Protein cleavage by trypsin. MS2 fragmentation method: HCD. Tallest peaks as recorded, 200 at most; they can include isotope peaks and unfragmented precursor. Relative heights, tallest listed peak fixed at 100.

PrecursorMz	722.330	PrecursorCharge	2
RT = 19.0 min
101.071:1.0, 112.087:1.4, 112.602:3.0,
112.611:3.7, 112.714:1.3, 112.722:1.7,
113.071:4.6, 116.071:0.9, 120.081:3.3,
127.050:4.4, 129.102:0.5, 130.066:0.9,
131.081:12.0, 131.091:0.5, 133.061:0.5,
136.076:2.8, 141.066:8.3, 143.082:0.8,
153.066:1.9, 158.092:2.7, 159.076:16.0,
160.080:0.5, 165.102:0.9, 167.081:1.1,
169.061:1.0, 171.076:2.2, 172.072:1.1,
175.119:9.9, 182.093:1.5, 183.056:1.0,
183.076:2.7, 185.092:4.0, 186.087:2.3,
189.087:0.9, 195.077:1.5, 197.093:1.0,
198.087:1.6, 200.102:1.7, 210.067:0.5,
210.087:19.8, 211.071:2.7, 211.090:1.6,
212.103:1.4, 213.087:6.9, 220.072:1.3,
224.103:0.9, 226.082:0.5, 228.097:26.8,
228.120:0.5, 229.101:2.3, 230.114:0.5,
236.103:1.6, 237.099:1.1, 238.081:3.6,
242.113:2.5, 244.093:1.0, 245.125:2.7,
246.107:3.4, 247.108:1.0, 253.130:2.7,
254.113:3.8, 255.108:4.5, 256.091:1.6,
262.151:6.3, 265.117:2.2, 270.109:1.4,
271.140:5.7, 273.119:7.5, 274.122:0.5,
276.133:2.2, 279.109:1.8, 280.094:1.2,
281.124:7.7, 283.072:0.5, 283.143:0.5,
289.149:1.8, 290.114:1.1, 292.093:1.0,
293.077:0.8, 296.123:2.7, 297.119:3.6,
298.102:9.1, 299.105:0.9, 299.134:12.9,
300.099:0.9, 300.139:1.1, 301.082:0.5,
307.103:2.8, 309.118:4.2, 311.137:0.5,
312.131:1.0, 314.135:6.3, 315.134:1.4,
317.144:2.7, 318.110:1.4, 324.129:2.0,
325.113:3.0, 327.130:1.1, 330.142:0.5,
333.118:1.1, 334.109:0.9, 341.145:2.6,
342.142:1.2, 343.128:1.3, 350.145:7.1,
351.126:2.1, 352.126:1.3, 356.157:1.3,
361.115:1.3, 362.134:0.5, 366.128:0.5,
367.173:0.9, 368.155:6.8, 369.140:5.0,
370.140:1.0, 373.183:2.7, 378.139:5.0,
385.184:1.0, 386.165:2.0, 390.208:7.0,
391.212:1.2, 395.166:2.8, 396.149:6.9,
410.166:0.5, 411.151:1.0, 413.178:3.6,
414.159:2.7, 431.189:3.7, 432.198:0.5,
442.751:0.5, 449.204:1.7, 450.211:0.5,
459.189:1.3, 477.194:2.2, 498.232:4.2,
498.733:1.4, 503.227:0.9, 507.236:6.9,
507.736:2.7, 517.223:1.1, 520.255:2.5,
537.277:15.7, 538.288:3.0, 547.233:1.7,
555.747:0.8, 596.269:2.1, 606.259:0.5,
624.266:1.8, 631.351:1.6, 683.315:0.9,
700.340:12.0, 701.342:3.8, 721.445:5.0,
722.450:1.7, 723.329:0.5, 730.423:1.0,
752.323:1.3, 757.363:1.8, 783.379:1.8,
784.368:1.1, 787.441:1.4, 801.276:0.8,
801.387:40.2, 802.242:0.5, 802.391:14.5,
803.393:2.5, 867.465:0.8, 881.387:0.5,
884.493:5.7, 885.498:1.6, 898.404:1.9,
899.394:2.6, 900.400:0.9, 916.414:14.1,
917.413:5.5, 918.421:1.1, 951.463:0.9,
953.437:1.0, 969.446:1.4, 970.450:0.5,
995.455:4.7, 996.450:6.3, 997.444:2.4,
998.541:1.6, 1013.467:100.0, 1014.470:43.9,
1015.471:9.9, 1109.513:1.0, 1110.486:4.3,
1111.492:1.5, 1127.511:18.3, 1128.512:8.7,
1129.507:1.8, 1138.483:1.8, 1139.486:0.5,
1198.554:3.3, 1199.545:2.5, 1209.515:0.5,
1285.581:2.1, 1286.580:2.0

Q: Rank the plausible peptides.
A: GTSANPDTYFQSR
Confidence: firm, 99%
Lower-ranked matches: nothing close

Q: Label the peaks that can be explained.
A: 175.119 (y1 +R); 262.151 (y2 +S); 390.208 (y3 +Q); 537.277 (y4 +F); 700.340 (y5 +Y); 801.387 (y6 +T); 916.414 (y7 +D); 1013.467 (y8 +P); 507.236 (y8^2); 1127.511 (y9 +N); 1198.554 (y10 +A); 1285.581 (y11 +S); 159.076 (b2 +GT); 246.107 (b3 +S); 317.144 (b4 +A); 431.189 (b5 +N); 158.092 (y1-NH3); 245.125 (y2-NH3); 373.183 (y3-NH3); 520.255 (y4-NH3); 683.315 (y5-NH3); 783.379 (y6-H2O); 784.368 (y6-NH3); 898.404 (y7-H2O); 899.394 (y7-NH3); 995.455 (y8-H2O); 996.450 (y8-NH3); 498.232 (y8-H2O^2); 1110.486 (y9-NH3); 555.747 (y9-NH3^2); 141.066 (b2-H2O); 228.097 (b3-H2O); 299.134 (b4-H2O); 413.178 (b5-H2O); 414.159 (b5-NH3); 131.081 (a2); 289.149 (a4); 171.076 (int. TS-H2O); 185.092 (int. PD-CO); 186.087 (int. AN); 189.087 (int. TS); 212.103 (int. NP); 213.087 (int. PD); 247.108 (int. TY-H2O); 255.108 (int. SAN-H2O); 265.117 (int. TY); 273.119 (int. SAN); 276.133 (int. FQ); 283.143 (int. YF-CO); 296.123 (int. PDT-H2O); 311.137 (int. YF); 314.135 (int. PDT); 327.130 (int. NPD); 477.194 (int. PDTY); 624.266 (int. PDTYF); 752.323 (int. PDTYFQ); 101.071 (immonium Q); 112.087 (immonium R-NH3); 120.081 (immonium F); 136.076 (immonium Y); 160.080 (b2 iso1); 229.101 (b3-H2O iso1); 274.122 (int. SAN iso1); 300.139 (b4-H2O iso1); 391.212 (y3 iso1); 498.733 (y8-H2O^2 iso1); 507.736 (y8^2 iso1); 701.342 (y5 iso1); 802.391 (y6 iso1); 803.393 (y6 iso2); 900.400 (y7-NH3 iso1); 917.413 (y7 iso1); 918.421 (y7 iso2); 997.444 (y8-NH3 iso1); 1014.470 (y8 iso1); 1015.471 (y8 iso2); 1111.492 (y9-NH3 iso1); 1128.512 (y9 iso1); 1129.507 (y9 iso2); 1286.580 (y11 iso1)

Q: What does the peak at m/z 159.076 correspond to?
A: Assignment for m/z 159.076: b2, i.e. the first 2 residues (GT), charge 1+.